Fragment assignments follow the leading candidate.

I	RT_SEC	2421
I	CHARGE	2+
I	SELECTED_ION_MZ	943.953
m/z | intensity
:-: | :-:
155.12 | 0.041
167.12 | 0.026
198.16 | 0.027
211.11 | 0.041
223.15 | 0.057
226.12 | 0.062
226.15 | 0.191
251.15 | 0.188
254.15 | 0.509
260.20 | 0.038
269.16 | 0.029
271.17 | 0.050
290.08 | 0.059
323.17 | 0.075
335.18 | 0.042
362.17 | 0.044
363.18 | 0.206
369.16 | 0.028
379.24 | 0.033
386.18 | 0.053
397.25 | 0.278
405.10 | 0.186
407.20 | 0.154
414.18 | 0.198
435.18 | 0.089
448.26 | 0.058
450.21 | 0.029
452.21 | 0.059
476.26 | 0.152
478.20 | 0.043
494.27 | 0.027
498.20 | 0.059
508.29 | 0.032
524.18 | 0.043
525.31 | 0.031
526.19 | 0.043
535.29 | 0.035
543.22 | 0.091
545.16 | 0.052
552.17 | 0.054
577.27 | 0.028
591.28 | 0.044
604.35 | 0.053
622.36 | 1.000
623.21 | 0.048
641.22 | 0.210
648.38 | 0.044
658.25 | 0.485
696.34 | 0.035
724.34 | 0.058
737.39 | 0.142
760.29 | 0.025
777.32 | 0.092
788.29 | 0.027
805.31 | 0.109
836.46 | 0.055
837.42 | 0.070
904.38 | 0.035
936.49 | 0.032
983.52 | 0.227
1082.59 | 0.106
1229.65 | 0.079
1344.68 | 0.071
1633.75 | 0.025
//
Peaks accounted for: 260.20 = y(2) | 397.25 = y(3) | 525.31 = y(4) | 622.36 = y(5) | 737.39 = y(6) | 836.46 = y(7) | 983.52 = y(8) | 1082.59 = y(9) | 1229.65 = y(10) | 1344.68 = y(11) | 1633.75 = y(13) | 254.15 = b(2) | 414.18 = b(3) | 543.22 = b(4) | 658.25 = b(5) | 805.31 = b(6) | 904.38 = b(7) | 379.24 = y(3)-H2O | 508.29 = y(4)-NH3 | 526.19 = b(4)-NH3 | 641.22 = b(5)-NH3 | 788.29 = b(6)-NH3 | 226.15 = a(2) | 386.18 = a(3) | 777.32 = a(6) | 223.15 = int(HL-CO) | 226.12 = int(PQ) | 251.15 = int(HL) | 290.08 = int(C(+57.02)E) | 362.17 = int(DFV) | 363.18 = int(PQH) | 405.10 = int(C(+57.02)ED) | 476.26 = int(PQHL) | 478.20 = int(DPQH) | 552.17 = int(C(+57.02)EDF)
Candidate peptides: {"(+26.02)-INC(+57.02)EDFVFVDPQHLK": 0.90}
Modified residues: an acetaldehyde adduct on the N-terminus and carbamidomethylation on C3; Theoretical neutral mass: 1885.9033 Da; Bonds covered: 12 of 14; Source protein: Uncharacterized protein (Fjoh_1443, A5FJZ0); Taxon: Flavobacterium johnsoniae; Observed mass: 1885.891 Da; Order not shown by the fragments: I1-N2, L14-K15

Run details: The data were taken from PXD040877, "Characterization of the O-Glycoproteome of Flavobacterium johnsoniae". Taxonomy: Flavobacterium johnsoniae UW101. Recorded for this sample: strain: UW101; material: soluble fraction; extract: SDS-PAGE gel bands, trypsin digest. The protease here was trypsin. Acquired on Orbitrap Fusion Lumos.